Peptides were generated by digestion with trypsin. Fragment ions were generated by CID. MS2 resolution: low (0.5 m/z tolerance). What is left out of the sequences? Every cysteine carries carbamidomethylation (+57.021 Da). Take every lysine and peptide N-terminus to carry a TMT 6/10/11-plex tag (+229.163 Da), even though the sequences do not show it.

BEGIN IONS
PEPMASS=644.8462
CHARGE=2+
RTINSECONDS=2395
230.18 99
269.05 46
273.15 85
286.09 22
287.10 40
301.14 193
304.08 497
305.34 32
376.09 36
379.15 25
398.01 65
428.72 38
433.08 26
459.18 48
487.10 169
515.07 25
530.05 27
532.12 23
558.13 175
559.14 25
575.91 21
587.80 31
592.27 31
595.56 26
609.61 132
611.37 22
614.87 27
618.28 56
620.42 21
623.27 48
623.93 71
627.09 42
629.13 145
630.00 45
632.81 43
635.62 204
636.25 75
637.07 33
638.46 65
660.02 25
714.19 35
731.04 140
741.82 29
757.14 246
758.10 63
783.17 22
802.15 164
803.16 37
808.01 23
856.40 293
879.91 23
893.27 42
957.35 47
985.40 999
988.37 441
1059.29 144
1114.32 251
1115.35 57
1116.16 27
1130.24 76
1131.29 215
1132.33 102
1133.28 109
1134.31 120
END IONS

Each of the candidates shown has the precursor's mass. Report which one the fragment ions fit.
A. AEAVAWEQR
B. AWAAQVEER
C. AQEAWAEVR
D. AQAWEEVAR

B, AWAAQVEER. The matched b and y ions number 4 for A, 15 for B, 7 for C and 3 for D.

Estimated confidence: 0.99
Ions assigned: 273.15 a(1) | 301.14 b(1) | 304.08 y(2) | 433.08 y(3) | 459.18 a(2) | 487.10 b(2) | 515.07 y(4)-NH3 | 530.05 a(3) | 532.12 y(4) | 558.13 b(3) | 559.14 b(3) isotope | 629.13 b(4) | 630.00 b(4) isotope | 635.62 p-H2O 2+ | 660.02 y(5) | 714.19 y(6)-NH3 | 731.04 y(6) | 757.14 b(5) | 758.10 b(5) isotope | 802.15 y(7) | 803.16 y(7) isotope | 856.40 b(6) | 957.35 a(7) | 985.40 b(7) | 988.37 y(8) | 1114.32 b(8) | 1115.35 b(8) isotope